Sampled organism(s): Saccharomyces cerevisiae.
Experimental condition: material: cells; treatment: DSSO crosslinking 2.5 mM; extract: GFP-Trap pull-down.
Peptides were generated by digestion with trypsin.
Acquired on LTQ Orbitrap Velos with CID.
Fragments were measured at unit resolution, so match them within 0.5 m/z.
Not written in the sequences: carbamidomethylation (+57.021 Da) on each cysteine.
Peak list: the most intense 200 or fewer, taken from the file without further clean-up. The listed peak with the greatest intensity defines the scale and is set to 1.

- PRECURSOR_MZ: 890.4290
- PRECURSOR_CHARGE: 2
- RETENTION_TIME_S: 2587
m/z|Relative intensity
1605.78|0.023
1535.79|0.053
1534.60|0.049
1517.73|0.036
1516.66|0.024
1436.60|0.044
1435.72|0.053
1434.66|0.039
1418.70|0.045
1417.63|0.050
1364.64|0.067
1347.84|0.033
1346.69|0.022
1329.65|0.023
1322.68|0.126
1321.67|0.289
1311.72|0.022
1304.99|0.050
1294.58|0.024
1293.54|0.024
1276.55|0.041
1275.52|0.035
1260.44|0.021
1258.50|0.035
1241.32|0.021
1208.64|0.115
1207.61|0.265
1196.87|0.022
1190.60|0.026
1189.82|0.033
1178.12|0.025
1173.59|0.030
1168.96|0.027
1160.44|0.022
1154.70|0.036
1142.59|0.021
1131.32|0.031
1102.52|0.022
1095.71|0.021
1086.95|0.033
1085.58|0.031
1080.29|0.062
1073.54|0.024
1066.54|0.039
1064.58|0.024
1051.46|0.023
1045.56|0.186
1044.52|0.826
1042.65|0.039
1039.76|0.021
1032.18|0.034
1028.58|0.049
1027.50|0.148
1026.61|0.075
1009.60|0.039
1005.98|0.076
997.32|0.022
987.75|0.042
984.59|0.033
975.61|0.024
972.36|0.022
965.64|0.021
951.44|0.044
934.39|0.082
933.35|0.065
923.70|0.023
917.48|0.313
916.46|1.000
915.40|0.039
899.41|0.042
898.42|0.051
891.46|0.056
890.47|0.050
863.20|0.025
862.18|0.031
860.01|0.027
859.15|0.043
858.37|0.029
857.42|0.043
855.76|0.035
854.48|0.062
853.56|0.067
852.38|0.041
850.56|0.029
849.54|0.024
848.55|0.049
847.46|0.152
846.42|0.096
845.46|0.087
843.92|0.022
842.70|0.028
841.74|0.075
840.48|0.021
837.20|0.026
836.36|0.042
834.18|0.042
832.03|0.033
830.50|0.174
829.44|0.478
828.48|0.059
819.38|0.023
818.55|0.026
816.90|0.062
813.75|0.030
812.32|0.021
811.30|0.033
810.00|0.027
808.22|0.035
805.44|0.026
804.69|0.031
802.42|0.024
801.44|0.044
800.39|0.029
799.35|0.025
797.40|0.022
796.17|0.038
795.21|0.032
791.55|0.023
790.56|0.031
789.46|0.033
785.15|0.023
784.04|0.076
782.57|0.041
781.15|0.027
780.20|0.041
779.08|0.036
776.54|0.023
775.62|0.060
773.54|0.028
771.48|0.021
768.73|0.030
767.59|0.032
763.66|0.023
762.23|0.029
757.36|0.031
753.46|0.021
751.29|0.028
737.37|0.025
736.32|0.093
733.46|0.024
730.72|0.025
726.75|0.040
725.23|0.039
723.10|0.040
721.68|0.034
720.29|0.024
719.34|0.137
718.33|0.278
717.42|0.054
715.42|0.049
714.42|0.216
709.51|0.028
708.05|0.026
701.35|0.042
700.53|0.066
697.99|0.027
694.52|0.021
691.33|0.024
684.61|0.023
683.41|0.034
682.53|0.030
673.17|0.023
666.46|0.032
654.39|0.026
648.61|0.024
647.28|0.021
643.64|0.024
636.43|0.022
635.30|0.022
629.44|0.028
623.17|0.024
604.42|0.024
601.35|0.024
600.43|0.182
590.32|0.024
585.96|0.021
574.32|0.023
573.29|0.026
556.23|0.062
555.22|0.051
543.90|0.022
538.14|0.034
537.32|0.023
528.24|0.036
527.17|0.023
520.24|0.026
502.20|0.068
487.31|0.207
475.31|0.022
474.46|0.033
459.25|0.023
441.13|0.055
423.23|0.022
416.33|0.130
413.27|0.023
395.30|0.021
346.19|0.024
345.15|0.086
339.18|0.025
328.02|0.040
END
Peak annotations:
y3 345.15
y4 416.33
y5 487.31
y6 600.43
y7 714.42
y8 829.44
y9 916.46
y10 1044.52
y11 1207.61
y12 1321.67
b4 459.25
b5 573.29
b6 736.32
b8 951.44
b11 1293.54
b12 1364.64
b13 1435.72
b15 1605.78
y10-NH3 1027.50
b5-H2O 555.22
b5-NH3 556.23
b6-H2O 718.33
b7-H2O 846.42
b7-NH3 847.46
b8-H2O 933.35
b8-NH3 934.39
b11-H2O 1275.52
b11-NH3 1276.55
b14-H2O 1516.66
a7 836.36
y6 iso1 601.35
y7 iso1 715.42
b6 iso1 737.37
y8 iso1 830.50
b7-NH3 iso1 848.55
y9 iso1 917.48
y10-NH3 iso1 1028.58
y10 iso1 1045.56
y11 iso1 1208.64
b11 iso1 1294.58
y12 iso1 1322.68
b13 iso1 1436.60
Candidate sequences:
- ESELNYQSN[+0.9840]NLAAVAR: fairly confident, 90%
- ESELNYQSNN[+0.9840]LAAVAR: doubtful, 10%
Chemical formula: C74H118N22O29; Calculated monoisotopic mass: 1778.8435 Da; Mass error: -0.0 ppm; Protein match: Recyclin-1 (RCY1, P39531); Residues: 172-187; Precursor neutral mass: 1778.843 Da